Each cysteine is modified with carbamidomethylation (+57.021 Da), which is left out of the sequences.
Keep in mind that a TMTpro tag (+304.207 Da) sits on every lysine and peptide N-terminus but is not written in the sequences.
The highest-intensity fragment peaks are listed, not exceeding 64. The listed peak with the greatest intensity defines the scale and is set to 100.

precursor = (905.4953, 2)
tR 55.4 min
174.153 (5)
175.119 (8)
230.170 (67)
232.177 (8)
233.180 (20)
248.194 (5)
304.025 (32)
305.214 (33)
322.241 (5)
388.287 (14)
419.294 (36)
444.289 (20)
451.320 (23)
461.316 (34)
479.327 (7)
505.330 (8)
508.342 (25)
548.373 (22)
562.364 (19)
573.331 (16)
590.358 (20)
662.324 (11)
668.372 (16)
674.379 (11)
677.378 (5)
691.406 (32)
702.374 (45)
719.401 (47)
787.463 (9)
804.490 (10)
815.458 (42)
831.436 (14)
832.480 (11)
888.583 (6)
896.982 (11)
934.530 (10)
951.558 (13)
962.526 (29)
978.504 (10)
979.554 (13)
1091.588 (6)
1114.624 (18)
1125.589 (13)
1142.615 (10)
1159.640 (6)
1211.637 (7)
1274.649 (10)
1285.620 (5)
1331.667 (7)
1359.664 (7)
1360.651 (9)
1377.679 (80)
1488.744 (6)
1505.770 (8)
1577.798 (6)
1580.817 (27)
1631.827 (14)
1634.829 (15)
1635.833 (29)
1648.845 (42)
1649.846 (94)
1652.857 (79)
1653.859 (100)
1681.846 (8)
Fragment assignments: 451.320: y1, 508.342: y2, 668.372: y3, 831.436: y4, 978.504: y5, 1091.588: y6, 461.316: b1, 590.358: b2, 719.401: b3, 832.480: b4, 979.554: b5, 1142.615: b6, 1359.664: b8, 1331.667: y8-H2O, 573.331: b2-NH3, 702.374: b3-NH3, 815.458: b4-NH3, 962.526: b5-NH3, 1125.589: b6-NH3, 1285.620: b7-NH3, 562.364: a2, 691.406: a3, 804.490: a4, 951.558: a5, 1114.624: a6, 896.982: precursor-NH3^2, 305.214: tag ion
Leading candidate: REEIFYCGK (99%)
Mods: only the fixed ones | Monoisotopic mass: 1808.9740 Da | Precursor error: +1.1 ppm | Share of listed intensity explained: 38% | Bond coverage: 8 of 8 | From protein: Aldo-keto reductase family 1 member D1 (Akr1d1, P31210) | Species: Rattus norvegicus | Measured neutral mass: 1808.976 Da | Residues the ladder does not order: none

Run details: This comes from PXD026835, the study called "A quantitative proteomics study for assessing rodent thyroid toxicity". Sample species: Rattus norvegicus. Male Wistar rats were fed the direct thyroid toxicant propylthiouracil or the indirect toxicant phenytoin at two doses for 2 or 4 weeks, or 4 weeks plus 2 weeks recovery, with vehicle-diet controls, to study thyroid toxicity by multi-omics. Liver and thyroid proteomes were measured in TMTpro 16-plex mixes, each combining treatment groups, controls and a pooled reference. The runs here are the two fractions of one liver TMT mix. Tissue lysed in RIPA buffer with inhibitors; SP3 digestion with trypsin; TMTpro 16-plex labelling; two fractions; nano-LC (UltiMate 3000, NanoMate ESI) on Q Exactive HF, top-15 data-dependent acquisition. Cleaved with trypsin. Instrument: Q Exactive HF (fragmentation by HCD).